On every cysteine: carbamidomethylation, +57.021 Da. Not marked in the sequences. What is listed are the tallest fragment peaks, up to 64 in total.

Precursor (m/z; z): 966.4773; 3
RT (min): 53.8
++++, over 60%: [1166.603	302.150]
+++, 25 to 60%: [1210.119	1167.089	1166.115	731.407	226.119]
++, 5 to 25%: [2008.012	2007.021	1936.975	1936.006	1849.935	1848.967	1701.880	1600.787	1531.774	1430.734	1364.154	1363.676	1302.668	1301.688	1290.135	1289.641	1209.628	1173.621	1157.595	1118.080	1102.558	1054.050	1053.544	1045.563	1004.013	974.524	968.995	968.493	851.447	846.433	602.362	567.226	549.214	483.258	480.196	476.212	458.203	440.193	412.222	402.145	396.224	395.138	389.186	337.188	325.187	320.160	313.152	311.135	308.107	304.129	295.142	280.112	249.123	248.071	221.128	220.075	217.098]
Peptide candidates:
* ATFCSPQVASFGLTEQQAKDEGREIK | very high, 99%
Modified residues: only the fixed ones; Molecular formula: C124H197N35O43S; Monoisotopic mass: 2896.4025 Da; Mass error: +2.6 ppm; Share of listed intensity explained: 72%; Cleavages seen: 17 of 25; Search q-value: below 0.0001; Residues whose order the peaks leave open: A1-F3, P6-Q7, G12-L13, G22-K26
Ions assigned:
y5 602.362
y6 731.407
y7 846.433
y8 974.524
y9 1045.563
y10 1173.621
y11 1301.688
y12 1430.734
y13 1531.774
y15 1701.880
y15^2 851.447
y16 1848.967
y17 1936.006
y17^2 968.493
y18 2007.021
y18^2 1004.013
y19^2 1053.544
y21^2 1166.115
y22^2 1209.628
y23^2 1289.641
b3 320.160
b4 480.196
b5 567.226
y21-17^2 1157.595
b3-18 302.150
b5-18 549.214
CS-28 internal 220.075
TF-28 internal 221.128
PQ internal 226.119
CS internal 248.071
TF internal 249.123
FC-28 internal 280.112
SPQ-18 internal 295.142
FC internal 308.107
SPQ internal 313.152
PQV internal 325.187
FCS internal 395.138
PQVA internal 396.224
SPQV internal 412.222
DEGR internal 458.203
PQVAS internal 483.258
y17^2 iso1 968.995
y19^2 iso1 1054.050
y22^2 iso1 1210.119
y23^2 iso1 1290.135
y18 iso1 2008.012

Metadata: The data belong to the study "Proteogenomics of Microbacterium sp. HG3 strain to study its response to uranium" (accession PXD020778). Sample from Microbacterium sp. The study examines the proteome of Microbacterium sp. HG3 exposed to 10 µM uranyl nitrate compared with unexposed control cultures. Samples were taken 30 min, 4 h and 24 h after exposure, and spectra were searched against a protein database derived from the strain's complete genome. Recorded for this sample: strain: HG3. Digest: trypsin. The mass spectrometer was Q Exactive HF.